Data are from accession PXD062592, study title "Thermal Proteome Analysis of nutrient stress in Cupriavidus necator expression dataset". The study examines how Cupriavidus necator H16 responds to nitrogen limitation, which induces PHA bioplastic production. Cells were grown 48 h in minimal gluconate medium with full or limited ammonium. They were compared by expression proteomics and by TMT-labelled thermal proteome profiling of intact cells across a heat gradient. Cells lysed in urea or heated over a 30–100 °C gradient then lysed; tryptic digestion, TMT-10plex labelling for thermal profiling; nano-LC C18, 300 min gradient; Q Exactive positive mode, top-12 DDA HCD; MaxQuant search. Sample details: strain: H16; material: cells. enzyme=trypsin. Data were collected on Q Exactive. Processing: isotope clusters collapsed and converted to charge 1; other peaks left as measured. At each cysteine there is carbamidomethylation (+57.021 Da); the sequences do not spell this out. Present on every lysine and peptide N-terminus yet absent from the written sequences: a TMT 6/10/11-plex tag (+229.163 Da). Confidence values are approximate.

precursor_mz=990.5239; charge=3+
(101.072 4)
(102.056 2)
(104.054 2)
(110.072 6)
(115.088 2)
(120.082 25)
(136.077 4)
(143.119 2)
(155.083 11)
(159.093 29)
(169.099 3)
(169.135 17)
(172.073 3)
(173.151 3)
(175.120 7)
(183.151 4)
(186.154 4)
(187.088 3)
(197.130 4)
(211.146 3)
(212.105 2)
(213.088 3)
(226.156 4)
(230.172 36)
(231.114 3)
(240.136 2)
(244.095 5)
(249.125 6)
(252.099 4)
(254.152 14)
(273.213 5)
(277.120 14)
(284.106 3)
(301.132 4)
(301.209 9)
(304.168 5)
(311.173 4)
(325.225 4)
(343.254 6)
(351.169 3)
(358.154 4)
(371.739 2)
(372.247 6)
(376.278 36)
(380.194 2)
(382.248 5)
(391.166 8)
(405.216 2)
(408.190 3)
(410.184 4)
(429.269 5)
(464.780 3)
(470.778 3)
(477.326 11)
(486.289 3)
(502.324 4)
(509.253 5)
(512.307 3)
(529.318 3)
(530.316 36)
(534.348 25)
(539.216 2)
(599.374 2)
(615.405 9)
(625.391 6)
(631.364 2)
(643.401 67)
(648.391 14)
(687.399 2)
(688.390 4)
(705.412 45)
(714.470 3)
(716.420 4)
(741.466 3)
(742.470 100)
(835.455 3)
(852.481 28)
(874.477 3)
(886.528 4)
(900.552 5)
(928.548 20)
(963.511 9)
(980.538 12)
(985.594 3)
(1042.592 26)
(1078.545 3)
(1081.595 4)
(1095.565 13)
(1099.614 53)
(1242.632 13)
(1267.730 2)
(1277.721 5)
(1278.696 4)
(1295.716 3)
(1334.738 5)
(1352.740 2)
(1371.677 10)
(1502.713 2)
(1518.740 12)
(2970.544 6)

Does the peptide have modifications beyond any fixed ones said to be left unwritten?
None to report.

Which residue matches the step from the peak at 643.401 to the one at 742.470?
Peak-to-peak difference 99.069; matches valine (V), residue mass 99.068.

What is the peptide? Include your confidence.
AAGTIVWNGPVGVFEFDQFGNGTK (confidence 99%)

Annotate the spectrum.
742.470	b6
643.401	b5
1099.614	b9
705.412	y5
376.278	y1
230.172	intact tag
530.316	b4
159.093	immonium W
852.481	y6
1042.592	b8
534.348	y3
120.082	immonium F
928.548	b7
169.135	PV-CO internal
277.120	FE internal
648.391	y4
254.152	GPV internal
1242.632	y9
1095.565	y8
980.538	y7
1518.740	y11
155.083	GP internal
477.326	y2
1371.677	y10
963.511	y7-NH3
301.209	b1
615.405	a5
391.166	FDQ internal
249.125	FE-CO internal
372.247	b2
625.391	b5-H2O
1277.721	b11-H2O
429.269	b3
900.552	a7
1334.738	b12-H2O
244.095	DQ internal
273.213	a1
304.168	GVF internal
101.072	immonium Q
502.324	a4
197.130	PV internal
311.173	GPVG internal
1081.595	b9-H2O
1278.696	b11-NH3
688.390	y5-NH3
301.132	WN internal
358.154	WNG internal
512.307	b4-H2O
714.470	a6
1078.545	y8-NH3
835.455	y6-NH3
172.073	NG internal
687.399	y5-H2O
539.216	FEFD internal
631.364	y4-NH3
102.056	immonium E